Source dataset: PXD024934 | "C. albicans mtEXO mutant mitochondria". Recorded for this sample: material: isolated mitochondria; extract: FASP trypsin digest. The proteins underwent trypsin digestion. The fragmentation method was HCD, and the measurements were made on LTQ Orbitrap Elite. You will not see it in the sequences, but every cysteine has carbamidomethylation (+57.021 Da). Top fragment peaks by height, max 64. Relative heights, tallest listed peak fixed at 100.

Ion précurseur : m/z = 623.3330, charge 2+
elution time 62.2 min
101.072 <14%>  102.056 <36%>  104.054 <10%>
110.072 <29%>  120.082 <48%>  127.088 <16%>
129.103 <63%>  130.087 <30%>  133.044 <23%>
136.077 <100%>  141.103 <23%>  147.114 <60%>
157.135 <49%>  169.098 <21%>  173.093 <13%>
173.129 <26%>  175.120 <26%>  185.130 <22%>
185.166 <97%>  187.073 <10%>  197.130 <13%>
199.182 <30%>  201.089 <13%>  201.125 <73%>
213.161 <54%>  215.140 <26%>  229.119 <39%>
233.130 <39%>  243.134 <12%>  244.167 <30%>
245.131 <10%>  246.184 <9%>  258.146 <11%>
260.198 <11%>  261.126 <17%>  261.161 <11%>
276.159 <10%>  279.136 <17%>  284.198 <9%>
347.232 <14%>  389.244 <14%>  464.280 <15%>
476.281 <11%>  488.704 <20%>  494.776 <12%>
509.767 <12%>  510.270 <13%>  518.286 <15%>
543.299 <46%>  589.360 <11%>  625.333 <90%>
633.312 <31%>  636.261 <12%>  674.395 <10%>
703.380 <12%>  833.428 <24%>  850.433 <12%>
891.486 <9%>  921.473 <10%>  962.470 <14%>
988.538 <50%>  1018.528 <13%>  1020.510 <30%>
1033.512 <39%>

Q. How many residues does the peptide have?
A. Residues: 11.

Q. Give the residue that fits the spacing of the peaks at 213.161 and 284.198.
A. With a residue mass of 71.037, alanine (A) matches the gap of 71.037.

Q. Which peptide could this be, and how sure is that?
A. VLAESLN[Deamidated]EIEK (near certain)

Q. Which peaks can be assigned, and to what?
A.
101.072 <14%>[unknown]  102.056 <36%>[imm(E)]  104.054 <10%>[unknown]
110.072 <29%>[unknown]  120.082 <48%>[unknown]  127.088 <16%>[unknown]
129.103 <63%>[y1-18]  130.087 <30%>[y1-17]  133.044 <23%>[unknown]
136.077 <100%>[unknown]  141.103 <23%>[unknown]  147.114 <60%>[y1]
157.135 <49%>[unknown]  169.098 <21%>[unknown]  173.093 <13%>[unknown]
173.129 <26%>[unknown]  175.120 <26%>[unknown]  185.130 <22%>[unknown]
185.166 <97%>[a2]  187.073 <10%>[unknown]  197.130 <13%>[unknown]
199.182 <30%>[unknown]  201.089 <13%>[unknown]  201.125 <73%>[unknown]
213.161 <54%>[b2]  215.140 <26%>[unknown]  229.119 <39%>[unknown]
233.130 <39%>[unknown]  243.134 <12%>[unknown]  244.167 <30%>[unknown]
245.131 <10%>[unknown]  246.184 <9%>[unknown]  258.146 <11%>[y2-18]
260.198 <11%>[unknown]  261.126 <17%>[unknown]  261.161 <11%>[unknown]
276.159 <10%>[y2]  279.136 <17%>[unknown]  284.198 <9%>[b3]
347.232 <14%>[unknown]  389.244 <14%>[y3]  464.280 <15%>[unknown]
476.281 <11%>[unknown]  488.704 <20%>[unknown]  494.776 <12%>[unknown]
509.767 <12%>[unknown]  510.270 <13%>[unknown]  518.286 <15%>[y4]
543.299 <46%>[unknown]  589.360 <11%>[unknown]  625.333 <90%>[unknown]
633.312 <31%>[y5]  636.261 <12%>[unknown]  674.395 <10%>[unknown]
703.380 <12%>[unknown]  833.428 <24%>[y7]  850.433 <12%>[unknown]
891.486 <9%>[unknown]  921.473 <10%>[unknown]  962.470 <14%>[y8]
988.538 <50%>[unknown]  1018.528 <13%>[unknown]  1020.510 <30%>[unknown]
1033.512 <39%>[y9]

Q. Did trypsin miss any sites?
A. No missed sites.

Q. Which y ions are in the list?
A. y1, y2, y3, y4, y5, y7, y8 and y9.